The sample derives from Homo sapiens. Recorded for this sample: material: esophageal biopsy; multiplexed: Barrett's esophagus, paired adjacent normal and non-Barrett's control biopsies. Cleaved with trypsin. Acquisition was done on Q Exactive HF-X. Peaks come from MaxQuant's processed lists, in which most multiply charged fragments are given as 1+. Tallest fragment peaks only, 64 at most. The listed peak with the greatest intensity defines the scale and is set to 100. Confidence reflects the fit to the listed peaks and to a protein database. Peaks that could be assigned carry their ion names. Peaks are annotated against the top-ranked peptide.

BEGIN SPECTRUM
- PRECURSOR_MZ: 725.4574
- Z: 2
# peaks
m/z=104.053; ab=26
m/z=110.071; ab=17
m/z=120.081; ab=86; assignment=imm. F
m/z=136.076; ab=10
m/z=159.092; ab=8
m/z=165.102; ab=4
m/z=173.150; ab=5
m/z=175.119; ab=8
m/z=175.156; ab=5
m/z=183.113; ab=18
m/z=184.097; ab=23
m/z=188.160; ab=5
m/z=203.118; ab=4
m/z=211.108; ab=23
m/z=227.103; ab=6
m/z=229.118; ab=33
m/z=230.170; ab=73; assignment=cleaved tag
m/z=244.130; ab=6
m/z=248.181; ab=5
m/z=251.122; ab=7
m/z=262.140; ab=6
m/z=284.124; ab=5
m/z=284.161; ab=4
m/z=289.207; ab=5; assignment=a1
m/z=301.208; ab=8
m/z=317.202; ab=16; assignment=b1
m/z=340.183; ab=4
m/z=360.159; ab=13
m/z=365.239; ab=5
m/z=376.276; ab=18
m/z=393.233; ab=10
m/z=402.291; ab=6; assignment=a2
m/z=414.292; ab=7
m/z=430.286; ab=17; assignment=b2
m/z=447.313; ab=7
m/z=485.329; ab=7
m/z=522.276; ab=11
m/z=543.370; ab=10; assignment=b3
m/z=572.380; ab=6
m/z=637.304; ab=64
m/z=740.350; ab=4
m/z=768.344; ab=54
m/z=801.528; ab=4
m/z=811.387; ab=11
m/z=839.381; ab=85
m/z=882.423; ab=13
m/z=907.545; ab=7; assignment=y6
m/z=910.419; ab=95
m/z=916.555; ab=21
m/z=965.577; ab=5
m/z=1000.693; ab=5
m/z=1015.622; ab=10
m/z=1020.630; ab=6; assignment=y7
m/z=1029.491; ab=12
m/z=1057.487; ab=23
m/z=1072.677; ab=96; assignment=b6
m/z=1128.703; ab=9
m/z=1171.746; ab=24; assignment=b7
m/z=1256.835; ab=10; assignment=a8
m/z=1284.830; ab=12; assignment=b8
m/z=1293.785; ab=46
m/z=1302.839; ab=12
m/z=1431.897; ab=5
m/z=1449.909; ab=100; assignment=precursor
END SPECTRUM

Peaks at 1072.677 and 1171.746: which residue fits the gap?
That is a gap of 99.069, so it matches valine (V) (residue mass 99.068).

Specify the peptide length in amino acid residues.
9 residues in total.

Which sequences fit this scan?
(+229.16)-SLLGK(+229.16)DVLF
Confidence in the match: 99%

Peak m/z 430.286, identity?
The peak at m/z 430.286 belongs to b2, i.e. the first 2 residues (SL), charge 1+.